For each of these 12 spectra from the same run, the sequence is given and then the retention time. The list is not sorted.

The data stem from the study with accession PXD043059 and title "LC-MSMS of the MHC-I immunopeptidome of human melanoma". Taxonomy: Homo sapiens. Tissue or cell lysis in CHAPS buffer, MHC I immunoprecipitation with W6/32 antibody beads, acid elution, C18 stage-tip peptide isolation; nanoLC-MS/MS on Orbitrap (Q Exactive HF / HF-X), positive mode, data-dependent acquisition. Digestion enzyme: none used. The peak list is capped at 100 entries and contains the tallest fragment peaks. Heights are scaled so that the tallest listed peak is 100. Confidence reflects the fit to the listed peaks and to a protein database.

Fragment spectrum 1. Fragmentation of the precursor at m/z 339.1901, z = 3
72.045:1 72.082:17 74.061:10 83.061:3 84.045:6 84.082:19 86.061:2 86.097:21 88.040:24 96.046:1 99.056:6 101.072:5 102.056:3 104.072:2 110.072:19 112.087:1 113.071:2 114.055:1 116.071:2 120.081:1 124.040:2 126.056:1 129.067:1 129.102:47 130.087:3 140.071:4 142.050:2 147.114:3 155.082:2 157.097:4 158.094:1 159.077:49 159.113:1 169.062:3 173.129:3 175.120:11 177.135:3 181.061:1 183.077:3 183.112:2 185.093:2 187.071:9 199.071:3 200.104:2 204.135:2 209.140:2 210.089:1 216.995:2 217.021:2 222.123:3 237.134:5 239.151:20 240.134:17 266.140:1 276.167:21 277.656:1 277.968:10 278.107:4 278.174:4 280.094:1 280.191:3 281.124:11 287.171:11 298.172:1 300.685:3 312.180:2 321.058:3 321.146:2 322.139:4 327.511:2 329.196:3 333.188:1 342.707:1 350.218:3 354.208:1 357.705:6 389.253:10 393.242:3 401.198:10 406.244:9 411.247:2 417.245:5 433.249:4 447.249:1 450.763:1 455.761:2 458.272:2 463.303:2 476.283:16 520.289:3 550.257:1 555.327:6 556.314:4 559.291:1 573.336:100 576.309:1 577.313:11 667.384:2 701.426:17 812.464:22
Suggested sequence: DAQKPSLTR
Probability: 0.99
Peak identities:
immonium T: 74.061
immonium Q-NH3: 84.045
immonium K-NH3: 84.082
immonium L/I: 86.097
a1: 88.040
immonium Q: 101.072
immonium R-NH3: 112.087
PS-CO internal: 157.097
y1-NH3: 158.094
a2: 159.077
b2-H2O: 169.062
y1: 175.120
PS internal: 185.093
b2: 187.071
AQ internal: 200.104
y2: 276.167
y5++: 287.171
prec-H2O+++: 333.188
y6-NH3++: 342.707
y3: 389.253
y7-H2O++: 406.244
y8++: 450.763
y4-H2O: 458.272
y4: 476.283
y5-H2O: 555.327
y5-NH3: 556.314
y5: 573.336
y6: 701.426
y7-NH3: 812.464
RT: 23.7 min

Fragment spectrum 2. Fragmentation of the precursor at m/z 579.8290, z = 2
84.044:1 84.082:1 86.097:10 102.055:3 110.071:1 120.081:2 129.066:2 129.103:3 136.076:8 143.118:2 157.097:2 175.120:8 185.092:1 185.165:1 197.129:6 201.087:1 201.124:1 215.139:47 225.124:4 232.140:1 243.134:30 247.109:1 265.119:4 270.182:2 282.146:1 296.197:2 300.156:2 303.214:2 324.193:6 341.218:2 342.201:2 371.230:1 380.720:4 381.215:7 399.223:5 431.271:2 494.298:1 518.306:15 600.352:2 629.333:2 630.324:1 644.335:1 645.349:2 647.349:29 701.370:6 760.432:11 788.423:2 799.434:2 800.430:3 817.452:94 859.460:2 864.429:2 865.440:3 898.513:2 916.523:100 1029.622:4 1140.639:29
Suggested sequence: EIVGLESQKR
Probability: 0.99
Peak identities:
immonium E-H2O: 84.044
immonium K-NH3: 84.082
immonium L/I: 86.097
a1: 102.055
VG-CO internal: 129.103
VG internal: 157.097
y1: 175.120
a2: 215.139
b2-H2O: 225.124
b2: 243.134
IVG internal: 270.182
GLE-H2O internal: 282.146
GLE internal: 300.156
y2: 303.214
b3-H2O: 324.193
b3: 342.201
a4: 371.230
y6++: 380.720
b4-H2O: 381.215
b4: 399.223
y3: 431.271
b5-H2O: 494.298
y4: 518.306
y5-H2O: 629.333
y5-NH3: 630.324
y5: 647.349
y6: 760.432
y7-H2O: 799.434
y7-NH3: 800.430
y7: 817.452
y8-H2O: 898.513
y8: 916.523
RT: 37.3 min

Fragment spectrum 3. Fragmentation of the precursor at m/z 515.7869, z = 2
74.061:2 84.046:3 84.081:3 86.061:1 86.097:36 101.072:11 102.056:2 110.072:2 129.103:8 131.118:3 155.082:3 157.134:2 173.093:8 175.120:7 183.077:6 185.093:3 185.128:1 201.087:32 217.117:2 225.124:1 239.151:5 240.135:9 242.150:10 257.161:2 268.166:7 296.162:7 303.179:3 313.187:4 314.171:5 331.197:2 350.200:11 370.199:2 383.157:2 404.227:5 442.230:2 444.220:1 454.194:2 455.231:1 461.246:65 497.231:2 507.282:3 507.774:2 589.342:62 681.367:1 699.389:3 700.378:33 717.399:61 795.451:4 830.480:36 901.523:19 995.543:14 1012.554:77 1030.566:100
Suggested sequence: EAIQKGTGAR
Probability: 0.99
Peak identities:
immonium T: 74.061
immonium E-H2O: 84.046
immonium K-NH3: 84.081
immonium L/I: 86.097
immonium Q: 101.072
a1: 102.056
AI-CO internal: 157.134
a2: 173.093
y1: 175.120
b2-H2O: 183.077
AI internal: 185.128
b2: 201.087
IQ internal: 242.150
QK internal: 257.161
b3-H2O: 296.162
y3: 303.179
AIQ internal: 313.187
b3: 314.171
y7-H2O++: 350.200
y4: 404.227
b4: 442.230
y5-NH3: 444.220
y5: 461.246
y6: 589.342
y7-H2O: 699.389
y7-NH3: 700.378
y7: 717.399
y8: 830.480
y9: 901.523
prec: 1030.566
RT: 14.5 min

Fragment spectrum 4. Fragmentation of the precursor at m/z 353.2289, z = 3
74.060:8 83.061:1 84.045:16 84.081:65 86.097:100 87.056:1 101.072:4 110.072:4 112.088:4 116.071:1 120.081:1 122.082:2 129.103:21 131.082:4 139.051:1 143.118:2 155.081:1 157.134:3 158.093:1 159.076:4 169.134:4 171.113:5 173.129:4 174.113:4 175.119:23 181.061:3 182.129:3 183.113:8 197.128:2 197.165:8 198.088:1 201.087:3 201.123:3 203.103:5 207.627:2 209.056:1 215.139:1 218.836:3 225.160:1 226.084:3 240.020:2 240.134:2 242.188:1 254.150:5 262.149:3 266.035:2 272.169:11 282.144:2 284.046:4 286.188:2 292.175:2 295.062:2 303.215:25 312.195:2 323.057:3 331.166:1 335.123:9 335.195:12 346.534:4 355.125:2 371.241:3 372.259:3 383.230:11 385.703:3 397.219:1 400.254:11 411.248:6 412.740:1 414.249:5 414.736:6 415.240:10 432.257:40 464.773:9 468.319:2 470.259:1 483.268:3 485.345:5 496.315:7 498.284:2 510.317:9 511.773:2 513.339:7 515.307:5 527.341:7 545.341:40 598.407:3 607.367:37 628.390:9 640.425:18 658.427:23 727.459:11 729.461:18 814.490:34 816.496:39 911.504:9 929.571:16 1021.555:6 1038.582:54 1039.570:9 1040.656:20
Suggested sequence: KISAIIEKR
Probability: 0.99
Peak identities:
immonium E-H2O: 84.045
immonium K-NH3: 84.081
immonium L/I: 86.097
immonium R-NH3: 112.088
SA-CO internal: 131.082
y1-NH3: 158.093
SA internal: 159.076
IS-CO internal: 173.129
y1: 175.119
IS-H2O internal: 183.113
IS internal: 201.123
y3-H2O++: 207.627
b2-NH3: 225.160
b2: 242.188
y2-NH3: 286.188
y2: 303.215
b3-NH3: 312.195
a4: 372.259
b4-NH3: 383.230
b4: 400.254
y3-H2O: 414.249
y3: 432.257
a5: 485.345
b5-NH3: 496.315
b5: 513.339
y4: 545.341
y5: 658.427
y6: 729.461
y7: 816.496
y8: 929.571
RT: 30.4 min

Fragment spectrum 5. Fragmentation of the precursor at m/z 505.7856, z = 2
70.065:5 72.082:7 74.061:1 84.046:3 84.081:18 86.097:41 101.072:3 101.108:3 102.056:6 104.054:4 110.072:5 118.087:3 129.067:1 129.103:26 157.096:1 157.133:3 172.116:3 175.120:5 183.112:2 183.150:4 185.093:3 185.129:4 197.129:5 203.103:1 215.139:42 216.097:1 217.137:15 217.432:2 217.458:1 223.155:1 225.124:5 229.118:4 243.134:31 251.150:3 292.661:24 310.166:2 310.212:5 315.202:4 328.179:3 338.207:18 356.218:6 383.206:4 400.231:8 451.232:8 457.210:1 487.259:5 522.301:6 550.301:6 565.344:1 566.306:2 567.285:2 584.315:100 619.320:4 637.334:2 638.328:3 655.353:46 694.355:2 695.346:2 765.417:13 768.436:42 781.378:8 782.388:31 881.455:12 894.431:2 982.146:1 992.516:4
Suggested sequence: EIIAPSPQR
Probability: 0.99
Peak identities:
immonium P: 70.065
immonium E-H2O: 84.046
immonium L/I: 86.097
immonium Q: 101.072
a1: 102.056
PS-CO internal: 157.096
IA-CO internal: 157.133
y1: 175.120
PS internal: 185.093
IA internal: 185.129
a2: 215.139
b2-H2O: 225.124
b2: 243.134
y5++: 292.661
y6++: 328.179
b3-H2O: 338.207
b3: 356.218
y3-NH3: 383.206
y3: 400.231
y4: 487.259
y5-H2O: 566.306
y5-NH3: 567.285
y5: 584.315
y6-NH3: 638.328
y6: 655.353
y7: 768.436
RT: 41.3 min

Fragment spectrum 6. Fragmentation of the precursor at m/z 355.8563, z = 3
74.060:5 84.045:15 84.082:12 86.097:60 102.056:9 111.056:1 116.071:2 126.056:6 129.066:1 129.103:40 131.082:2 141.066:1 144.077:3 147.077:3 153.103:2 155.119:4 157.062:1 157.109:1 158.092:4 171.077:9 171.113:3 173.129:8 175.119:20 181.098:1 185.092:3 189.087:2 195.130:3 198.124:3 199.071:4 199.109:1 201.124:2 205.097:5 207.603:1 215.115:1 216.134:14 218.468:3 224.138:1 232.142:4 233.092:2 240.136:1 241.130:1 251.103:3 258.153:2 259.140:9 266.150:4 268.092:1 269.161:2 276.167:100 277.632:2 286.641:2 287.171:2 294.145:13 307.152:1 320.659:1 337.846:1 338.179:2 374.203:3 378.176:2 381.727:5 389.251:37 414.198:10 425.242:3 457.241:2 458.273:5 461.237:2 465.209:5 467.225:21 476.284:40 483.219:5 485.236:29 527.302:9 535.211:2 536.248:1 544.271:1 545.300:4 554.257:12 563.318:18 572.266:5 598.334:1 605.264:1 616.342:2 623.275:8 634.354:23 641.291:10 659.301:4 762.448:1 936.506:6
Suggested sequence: ESSKASSITR
Probability: 0.99
Peak identities:
immonium T: 74.060
immonium E-H2O: 84.045
immonium K-NH3: 84.082
immonium L/I: 86.097
a1: 102.056
y1-H2O: 157.109
y1-NH3: 158.092
SI-CO internal: 173.129
y1: 175.119
a2: 189.087
y3++: 195.130
SK-H2O internal: 198.124
b2-H2O: 199.071
SI internal: 201.124
b4-H2O++: 207.603
SK internal: 216.134
y2-H2O: 258.153
y2-NH3: 259.140
SKA-H2O internal: 269.161
y2: 276.167
b6-H2O++: 286.641
SKA internal: 287.171
SSKA internal: 374.203
y7++: 381.727
y3: 389.251
b4-H2O: 414.198
y8++: 425.242
y4-H2O: 458.273
y4: 476.284
b5-H2O: 485.236
y5-H2O: 545.300
y5: 563.318
b6-H2O: 572.266
y6-H2O: 616.342
y6: 634.354
b7-H2O: 659.301
y7: 762.448
y9: 936.506
RT: 15.0 min

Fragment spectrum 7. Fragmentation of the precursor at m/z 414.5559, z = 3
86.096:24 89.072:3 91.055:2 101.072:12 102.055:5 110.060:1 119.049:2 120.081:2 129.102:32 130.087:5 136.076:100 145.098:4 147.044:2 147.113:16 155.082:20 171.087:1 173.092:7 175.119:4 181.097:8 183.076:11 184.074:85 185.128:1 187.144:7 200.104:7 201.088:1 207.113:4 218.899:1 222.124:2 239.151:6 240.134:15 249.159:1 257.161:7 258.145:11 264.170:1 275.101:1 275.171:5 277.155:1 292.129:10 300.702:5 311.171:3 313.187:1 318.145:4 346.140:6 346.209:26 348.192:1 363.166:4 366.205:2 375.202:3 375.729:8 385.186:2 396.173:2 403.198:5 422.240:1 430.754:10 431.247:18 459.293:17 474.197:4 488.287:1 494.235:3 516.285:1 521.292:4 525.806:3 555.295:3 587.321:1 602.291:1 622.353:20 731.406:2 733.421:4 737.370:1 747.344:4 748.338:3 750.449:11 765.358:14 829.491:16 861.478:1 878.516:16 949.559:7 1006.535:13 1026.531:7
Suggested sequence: EAYQKYLAQK
Probability: 0.99
Peak identities:
immonium L/I: 86.096
immonium Q: 101.072
a1: 102.055
y1-H2O: 129.102
y1-NH3: 130.087
immonium Y: 136.076
y1: 147.113
a2: 173.092
b2-H2O: 183.076
LA internal: 185.128
AQ internal: 200.104
b2: 201.088
YL-CO internal: 249.159
y2-H2O: 257.161
y2-NH3: 258.145
y2: 275.171
YL internal: 277.155
YQ internal: 292.129
LAQ internal: 313.187
b3-H2O: 346.140
y3: 346.209
YLA internal: 348.192
AYQ internal: 363.166
y6++: 375.729
y7-NH3++: 431.247
y4: 459.293
b4-H2O: 474.197
y8++: 521.292
b5-H2O: 602.291
y5: 622.353
y6-NH3: 733.421
y6: 750.449
b6-H2O: 765.358
y7-NH3: 861.478
y7: 878.516
RT: 39.2 min

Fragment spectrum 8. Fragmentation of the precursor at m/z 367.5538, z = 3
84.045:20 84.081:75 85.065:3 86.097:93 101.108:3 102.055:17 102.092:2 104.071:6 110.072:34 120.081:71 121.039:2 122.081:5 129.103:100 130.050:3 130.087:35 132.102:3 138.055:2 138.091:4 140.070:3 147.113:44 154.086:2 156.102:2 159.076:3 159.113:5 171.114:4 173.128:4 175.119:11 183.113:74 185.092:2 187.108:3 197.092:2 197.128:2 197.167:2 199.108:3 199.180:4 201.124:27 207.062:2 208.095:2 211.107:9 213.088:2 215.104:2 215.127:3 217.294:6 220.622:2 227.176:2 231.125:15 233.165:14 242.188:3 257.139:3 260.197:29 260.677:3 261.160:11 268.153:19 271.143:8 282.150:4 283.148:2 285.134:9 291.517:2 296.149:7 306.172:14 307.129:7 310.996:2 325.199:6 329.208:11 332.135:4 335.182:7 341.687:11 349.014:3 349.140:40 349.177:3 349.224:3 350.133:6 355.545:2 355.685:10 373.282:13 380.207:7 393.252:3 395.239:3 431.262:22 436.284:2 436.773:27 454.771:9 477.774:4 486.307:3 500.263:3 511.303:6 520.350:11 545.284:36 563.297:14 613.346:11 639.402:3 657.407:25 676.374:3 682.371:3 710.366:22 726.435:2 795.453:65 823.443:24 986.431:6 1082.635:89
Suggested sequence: EVSKHFILK
Probability: 0.99
Peak identities:
immonium E-H2O: 84.045
immonium K-NH3: 84.081
immonium L/I: 86.097
immonium K: 101.108
a1: 102.055
immonium H: 110.072
immonium F: 120.081
y1-H2O: 129.103
y1-NH3: 130.087
y1: 147.113
a2: 201.124
b2-H2O: 211.107
y2-H2O: 242.188
y2: 260.197
y4++: 260.677
b5-H2O++: 282.150
y7+++: 291.517
y5++: 329.208
b6-H2O++: 355.685
y3: 373.282
y6++: 393.252
y7++: 436.773
b8++: 477.774
y8++: 486.307
SKHF internal: 500.263
HFIL internal: 511.303
y4: 520.350
b5-H2O: 563.297
y5: 657.407
b6-H2O: 710.366
b7-H2O: 823.443
RT: 37.8 min

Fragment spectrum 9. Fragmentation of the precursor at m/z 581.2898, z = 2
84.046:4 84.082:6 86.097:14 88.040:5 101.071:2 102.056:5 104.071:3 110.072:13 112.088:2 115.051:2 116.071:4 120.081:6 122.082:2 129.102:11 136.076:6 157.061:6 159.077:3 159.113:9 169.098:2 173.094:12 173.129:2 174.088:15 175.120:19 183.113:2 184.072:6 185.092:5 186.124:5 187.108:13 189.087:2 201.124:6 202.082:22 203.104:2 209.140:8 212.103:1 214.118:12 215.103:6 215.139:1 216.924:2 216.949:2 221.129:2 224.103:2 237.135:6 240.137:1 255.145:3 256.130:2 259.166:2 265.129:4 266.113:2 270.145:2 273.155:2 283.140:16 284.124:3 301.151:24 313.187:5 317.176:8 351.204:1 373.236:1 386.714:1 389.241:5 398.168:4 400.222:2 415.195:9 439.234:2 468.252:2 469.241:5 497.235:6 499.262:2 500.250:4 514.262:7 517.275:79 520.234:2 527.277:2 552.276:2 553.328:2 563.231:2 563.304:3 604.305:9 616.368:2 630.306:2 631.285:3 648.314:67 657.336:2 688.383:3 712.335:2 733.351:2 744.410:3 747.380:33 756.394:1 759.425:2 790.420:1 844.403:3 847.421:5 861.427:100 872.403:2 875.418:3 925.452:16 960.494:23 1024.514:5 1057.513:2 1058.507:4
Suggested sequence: NSVNVMPSASR
Probability: 0.99
Peak identities:
immonium R-NH3: 112.088
SA internal: 159.077
SV-CO internal: 159.113
SV-H2O internal: 169.098
a2: 174.088
y1: 175.120
b2-H2O: 184.072
PS internal: 185.092
VN-CO internal: 186.124
SV internal: 187.108
b2: 202.082
VN internal: 214.118
PSA internal: 256.130
a3: 273.155
b3-H2O: 283.140
b3-NH3: 284.124
b3: 301.151
VNV internal: 313.187
b4-NH3: 398.168
SVNV internal: 400.222
b4: 415.195
b5-NH3: 497.235
y5-H2O: 499.262
y5-NH3: 500.250
b5: 514.262
y5: 517.275
y6-H2O: 630.306
y6-NH3: 631.285
y6: 648.314
y7: 747.380
y8-NH3: 844.403
y8: 861.427
y9: 960.494
RT: 41.3 min

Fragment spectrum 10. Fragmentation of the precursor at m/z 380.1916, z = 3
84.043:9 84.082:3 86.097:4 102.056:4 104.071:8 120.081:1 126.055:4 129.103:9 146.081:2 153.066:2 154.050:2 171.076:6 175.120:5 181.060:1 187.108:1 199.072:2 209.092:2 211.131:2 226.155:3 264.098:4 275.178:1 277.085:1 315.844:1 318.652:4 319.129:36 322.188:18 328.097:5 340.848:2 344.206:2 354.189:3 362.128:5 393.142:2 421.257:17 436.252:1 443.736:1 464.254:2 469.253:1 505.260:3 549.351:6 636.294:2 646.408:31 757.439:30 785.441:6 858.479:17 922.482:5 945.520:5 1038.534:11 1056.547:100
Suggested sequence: ESM(+15.99)EPKVFR
Probability: 0.99
Peak identities:
immonium K-NH3: 84.082
a1: 102.056
immonium F: 120.081
y1: 175.120
b2-H2O: 199.072
y3++: 211.131
y4++: 275.178
y2: 322.188
y3: 421.257
y8++: 505.260
y4: 549.351
y5: 646.408
y6-H2O: 757.439
y7-CH4SO: 858.479
y7: 922.482
y8-CH4SO: 945.520
RT: 34.1 min

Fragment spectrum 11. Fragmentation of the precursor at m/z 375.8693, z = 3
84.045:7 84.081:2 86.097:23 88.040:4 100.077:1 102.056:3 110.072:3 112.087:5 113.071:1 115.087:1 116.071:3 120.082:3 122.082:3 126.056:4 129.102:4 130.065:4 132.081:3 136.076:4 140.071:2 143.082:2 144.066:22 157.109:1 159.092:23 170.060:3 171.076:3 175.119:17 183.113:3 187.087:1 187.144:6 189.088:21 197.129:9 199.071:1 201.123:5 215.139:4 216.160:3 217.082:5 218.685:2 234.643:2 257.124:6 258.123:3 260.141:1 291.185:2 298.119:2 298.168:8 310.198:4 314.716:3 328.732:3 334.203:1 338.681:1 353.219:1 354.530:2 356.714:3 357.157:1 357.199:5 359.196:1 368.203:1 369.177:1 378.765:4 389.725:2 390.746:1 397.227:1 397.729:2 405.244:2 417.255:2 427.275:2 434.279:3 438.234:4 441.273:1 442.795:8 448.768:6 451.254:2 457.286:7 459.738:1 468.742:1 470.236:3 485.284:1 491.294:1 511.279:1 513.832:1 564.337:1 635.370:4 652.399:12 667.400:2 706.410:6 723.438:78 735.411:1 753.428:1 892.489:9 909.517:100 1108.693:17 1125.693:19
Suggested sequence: DTWAALHRR
Probability: 0.99
Peak identities:
immonium L/I: 86.097
a1: 88.040
immonium H: 110.072
immonium R-NH3: 112.087
AA-CO internal: 115.087
AA internal: 143.082
y1-H2O: 157.109
immonium W: 159.092
y1: 175.119
a2: 189.088
b2-H2O: 199.071
b2: 217.082
y3++: 234.643
WA internal: 258.123
y4++: 291.185
y3-NH3: 451.254
y4-NH3: 564.337
y5-NH3: 635.370
y5: 652.399
y6-NH3: 706.410
y6: 723.438
y7-NH3: 892.489
y7: 909.517
RT: 36.9 min

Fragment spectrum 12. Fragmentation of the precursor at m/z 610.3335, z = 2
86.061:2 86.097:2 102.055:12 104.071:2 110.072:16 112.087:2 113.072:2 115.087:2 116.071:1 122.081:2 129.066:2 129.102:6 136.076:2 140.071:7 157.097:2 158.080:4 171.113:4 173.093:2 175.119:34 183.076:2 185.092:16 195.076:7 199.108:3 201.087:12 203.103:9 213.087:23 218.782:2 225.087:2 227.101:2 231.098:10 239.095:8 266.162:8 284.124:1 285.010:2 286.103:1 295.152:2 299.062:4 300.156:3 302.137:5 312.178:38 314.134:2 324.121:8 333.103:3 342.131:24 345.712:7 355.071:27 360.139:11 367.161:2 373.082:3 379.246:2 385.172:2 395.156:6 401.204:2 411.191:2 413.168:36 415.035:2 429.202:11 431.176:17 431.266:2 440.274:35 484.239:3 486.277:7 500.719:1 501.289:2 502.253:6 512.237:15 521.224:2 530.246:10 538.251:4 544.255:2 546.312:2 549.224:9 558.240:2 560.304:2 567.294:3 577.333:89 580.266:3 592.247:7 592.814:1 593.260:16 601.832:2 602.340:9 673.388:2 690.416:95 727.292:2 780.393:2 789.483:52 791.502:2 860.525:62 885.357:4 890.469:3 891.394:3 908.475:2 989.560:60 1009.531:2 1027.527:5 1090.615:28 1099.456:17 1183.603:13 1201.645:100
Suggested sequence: ETEAVIHKHR
Probability: 0.99
Peak identities:
immonium L/I: 86.097
a1: 102.055
immonium H: 110.072
immonium R-NH3: 112.087
AV internal: 171.113
EA-CO internal: 173.093
y1: 175.119
EA-H2O internal: 183.076
EA internal: 201.087
a2: 203.103
b2-H2O: 213.087
b2: 231.098
HK internal: 266.162
TEA-H2O internal: 284.124
y2-NH3: 295.152
EAV internal: 300.156
TEA internal: 302.137
y2: 312.178
b3-H2O: 342.131
y5++: 345.712
b3: 360.139
IHK internal: 379.246
TEAV internal: 401.204
b4-H2O: 413.168
b4: 431.176
y3: 440.274
y8-H2O++: 486.277
a5: 502.253
b5-H2O: 512.237
b5: 530.246
y4-NH3: 560.304
y4: 577.333
y5-NH3: 673.388
y5: 690.416
b7: 780.393
y6: 789.483
y7: 860.525
b8-H2O: 890.469
b8: 908.475
y8: 989.560
b9-H2O: 1027.527
y9: 1090.615
RT: 14.0 min